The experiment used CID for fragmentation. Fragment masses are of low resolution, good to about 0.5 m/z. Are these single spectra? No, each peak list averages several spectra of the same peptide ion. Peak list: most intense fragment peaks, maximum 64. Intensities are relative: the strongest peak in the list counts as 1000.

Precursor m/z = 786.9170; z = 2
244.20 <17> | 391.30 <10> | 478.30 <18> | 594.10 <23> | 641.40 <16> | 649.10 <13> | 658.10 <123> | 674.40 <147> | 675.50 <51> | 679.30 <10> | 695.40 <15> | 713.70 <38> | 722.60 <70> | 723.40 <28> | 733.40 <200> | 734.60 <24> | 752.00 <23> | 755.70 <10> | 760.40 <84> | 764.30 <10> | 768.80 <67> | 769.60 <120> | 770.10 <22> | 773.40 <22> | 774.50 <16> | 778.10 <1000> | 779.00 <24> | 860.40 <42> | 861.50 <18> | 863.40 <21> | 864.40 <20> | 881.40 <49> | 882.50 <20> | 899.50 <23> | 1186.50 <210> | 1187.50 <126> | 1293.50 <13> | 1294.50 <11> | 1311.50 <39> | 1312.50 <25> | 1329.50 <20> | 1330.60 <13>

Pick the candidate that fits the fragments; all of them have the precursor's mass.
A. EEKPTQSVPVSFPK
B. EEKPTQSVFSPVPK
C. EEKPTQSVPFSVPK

A. Match counts for b and y ions: 13 for A, 11 for B and 11 for C.

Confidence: 0.99
Annotation: 244.20 is y2, 391.30 is y3, 478.30 is y4, 674.40 is y6, 773.40 is y7, 860.40 is y8, 1186.50 is y11, 594.10 is y11^2, 658.10 is y12^2, 722.60 is y13^2, 899.50 is b8, 881.40 is b8-18, 1311.50 is b12-18, 778.10 is prec-18^2, 675.50 is y6 M+1, 861.50 is y8 M+1, 1187.50 is y11 M+1